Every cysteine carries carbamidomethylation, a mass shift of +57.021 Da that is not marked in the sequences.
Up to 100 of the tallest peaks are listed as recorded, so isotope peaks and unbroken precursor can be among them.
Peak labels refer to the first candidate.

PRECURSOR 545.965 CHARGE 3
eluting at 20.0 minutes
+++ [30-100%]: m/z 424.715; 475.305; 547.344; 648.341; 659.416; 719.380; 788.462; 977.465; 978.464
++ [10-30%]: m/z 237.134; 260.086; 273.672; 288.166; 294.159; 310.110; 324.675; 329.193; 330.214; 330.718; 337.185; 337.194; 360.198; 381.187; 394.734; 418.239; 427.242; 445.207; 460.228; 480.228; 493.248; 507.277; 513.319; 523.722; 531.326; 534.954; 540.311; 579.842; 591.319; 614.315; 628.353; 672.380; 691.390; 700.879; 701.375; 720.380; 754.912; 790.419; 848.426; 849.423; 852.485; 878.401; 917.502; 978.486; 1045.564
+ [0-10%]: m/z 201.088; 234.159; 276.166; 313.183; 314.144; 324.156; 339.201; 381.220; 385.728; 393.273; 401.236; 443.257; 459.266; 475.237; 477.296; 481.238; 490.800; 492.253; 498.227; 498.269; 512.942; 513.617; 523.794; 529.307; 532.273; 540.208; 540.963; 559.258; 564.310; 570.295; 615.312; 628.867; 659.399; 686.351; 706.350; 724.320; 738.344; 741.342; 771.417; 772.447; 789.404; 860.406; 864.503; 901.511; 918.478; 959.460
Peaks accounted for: 475.305 -> y4, 273.672 -> y5(2+), 659.416 -> y6, 330.214 -> y6(2+), 788.462 -> y7, 394.734 -> y7(2+), 917.502 -> y8, 1045.564 -> y10, 628.353 -> y12(2+), 512.942 -> y15(3+), 237.134 -> b2, 294.159 -> b3, 381.187 -> b4, 591.319 -> b6, 648.341 -> b7, 324.675 -> b7(2+), 719.380 -> b8, 360.198 -> b8(2+), 848.426 -> b9, 424.715 -> b9(2+), 977.465 -> b10, 529.307 -> y5-17, 385.728 -> y7-18(2+), 460.228 -> b5-18, 701.375 -> b8-18, 959.460 -> b10-18, 480.228 -> b10-18(2+), 691.390 -> a8, 201.088 -> int(AE), 329.193 -> int(ATR), 339.201 -> int(PLGA), 330.718 -> y6(2+) M+1, 720.380 -> b8 M+1, 978.464 -> b10 M+1
Possible sequences:
1. VHGSPLGAEEIAATRK [almost certain]
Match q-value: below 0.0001
Protein match: Transketolase (tkt, Q57BF3)
Position in protein: 259-274
Observed mass: 1634.873 Da
Stretches of unproven order: P5-L6, A13-K16

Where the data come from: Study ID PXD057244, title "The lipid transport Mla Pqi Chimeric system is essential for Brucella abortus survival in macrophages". Source species: Brucella abortus. Sample conditions: material: cell lysate; extract: Strep-tag affinity pull-down of MpcA (MagStrep XT beads). The protein sample was treated with trypsin for digestion. Mass spectrometer used: timsTOF Pro.